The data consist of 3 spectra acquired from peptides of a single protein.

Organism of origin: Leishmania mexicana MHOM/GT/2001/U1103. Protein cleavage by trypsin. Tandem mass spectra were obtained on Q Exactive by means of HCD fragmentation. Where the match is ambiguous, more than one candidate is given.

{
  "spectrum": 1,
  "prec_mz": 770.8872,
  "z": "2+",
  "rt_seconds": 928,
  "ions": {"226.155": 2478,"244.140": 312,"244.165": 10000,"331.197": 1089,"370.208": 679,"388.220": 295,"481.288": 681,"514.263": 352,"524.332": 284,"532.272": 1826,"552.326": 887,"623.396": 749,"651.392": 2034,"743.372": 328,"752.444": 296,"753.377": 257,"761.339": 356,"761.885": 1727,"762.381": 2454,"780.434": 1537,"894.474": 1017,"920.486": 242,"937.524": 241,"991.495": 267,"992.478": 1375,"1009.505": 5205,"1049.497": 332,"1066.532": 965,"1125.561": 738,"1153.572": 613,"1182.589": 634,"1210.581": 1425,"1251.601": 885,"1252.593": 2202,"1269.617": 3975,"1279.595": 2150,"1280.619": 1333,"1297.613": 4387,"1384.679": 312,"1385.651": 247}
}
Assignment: RPVQAVENDGSGSPK, probability 99%
What each peak is: 226.155 [y(2)-H2O], 244.165 [y(2)], 331.197 [y(3)], 370.208 [y(4)-H2O], 388.220 [y(4)], 481.288 [b(4)], 514.263 [y(6)-H2O], 524.332 [a(5)], 532.272 [y(6)], 552.326 [b(5)], 623.396 [a(6)], 651.392 [b(6)], 752.444 [a(7)], 761.339 [y(8)], 761.885 [parent-H2O++], 762.381 [parent-NH3++], 780.434 [b(7)], 894.474 [b(8)], 991.495 [b(9)-H2O], 992.478 [b(9)-NH3], 1009.505 [b(9)], 1049.497 [b(10)-NH3], 1066.532 [b(10)], 1125.561 [a(11)], 1153.572 [b(11)], 1182.589 [a(12)], 1210.581 [b(12)], 1269.617 [y(13)-H2O], 1279.595 [b(13)-H2O], 1297.613 [b(13)], 1384.679 [y(14)]

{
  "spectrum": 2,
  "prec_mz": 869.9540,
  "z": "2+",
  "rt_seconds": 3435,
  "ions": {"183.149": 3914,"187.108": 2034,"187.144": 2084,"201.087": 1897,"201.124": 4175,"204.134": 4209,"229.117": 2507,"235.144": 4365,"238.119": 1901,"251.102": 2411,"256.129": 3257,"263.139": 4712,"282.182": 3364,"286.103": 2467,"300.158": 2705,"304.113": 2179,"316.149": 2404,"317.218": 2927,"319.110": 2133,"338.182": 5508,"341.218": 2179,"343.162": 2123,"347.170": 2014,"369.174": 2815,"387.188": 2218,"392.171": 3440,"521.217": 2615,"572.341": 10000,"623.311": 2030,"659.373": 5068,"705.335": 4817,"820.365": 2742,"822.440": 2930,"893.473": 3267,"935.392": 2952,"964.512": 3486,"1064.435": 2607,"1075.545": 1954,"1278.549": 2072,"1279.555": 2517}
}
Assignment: LSVEAFQAAYSPSAIGK, probability 99%
What each peak is: 187.108 [y(2)-NH3], 201.124 [b(2)], 204.134 [y(2)], 238.119 [int. PSA-H2O], 256.129 [int. PSA], 282.182 [b(3)-H2O], 300.158 [int. VEA], 316.149 [int. SVE], 317.218 [y(3)], 343.162 [int. SPSA], 347.170 [int. AFQ], 387.188 [int. SVEA], 572.341 [y(6)], 659.373 [y(7)], 822.440 [y(8)], 893.473 [y(9)], 964.512 [y(10)], 1075.545 [y(11)-NH3]

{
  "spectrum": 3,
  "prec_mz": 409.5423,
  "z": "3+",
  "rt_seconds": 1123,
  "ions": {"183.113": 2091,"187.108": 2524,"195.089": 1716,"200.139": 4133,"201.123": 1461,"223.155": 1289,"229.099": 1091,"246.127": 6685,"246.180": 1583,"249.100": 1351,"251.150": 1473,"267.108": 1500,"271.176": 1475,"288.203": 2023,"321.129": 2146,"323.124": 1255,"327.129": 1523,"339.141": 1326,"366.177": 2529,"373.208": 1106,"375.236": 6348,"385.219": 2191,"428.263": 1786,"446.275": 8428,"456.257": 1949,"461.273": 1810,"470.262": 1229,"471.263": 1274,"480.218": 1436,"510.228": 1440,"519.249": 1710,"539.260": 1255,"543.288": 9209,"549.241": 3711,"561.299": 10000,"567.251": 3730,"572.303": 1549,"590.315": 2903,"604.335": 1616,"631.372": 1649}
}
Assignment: VEHGGSVDASIR, probability 99%
What each peak is: 187.108 [int. SV], 195.089 [int. HG], 201.123 [a(2)], 249.100 [int. EH-H2O], 267.108 [int. EH], 271.176 [y(2)-NH3], 288.203 [y(2)], 339.141 [int. HGGS], 366.177 [b(3)], 375.236 [y(3)], 428.263 [y(4)-H2O], 446.275 [y(4)], 480.218 [b(5)], 539.260 [a(6)], 543.288 [y(5)-H2O], 549.241 [b(6)-H2O], 561.299 [y(5)], 567.251 [b(6)]
Probably mixed in: RVEAPEAPPEK/3 at m/z 408.22, with 373.208 [y(3)], 385.219 [b(3)], 456.257 [b(4)], 470.262 [y(4)]

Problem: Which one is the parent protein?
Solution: Uncharacterized protein (LMXM_31_0140, E9B2D4).

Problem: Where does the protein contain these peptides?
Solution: RPVQAVENDGSGSPK (171-185), VEHGGSVDASIR (393-404), LSVEAFQAAYSPSAIGK (743-759).

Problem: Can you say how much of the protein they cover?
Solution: A total of 44 of 1042 residues (4%).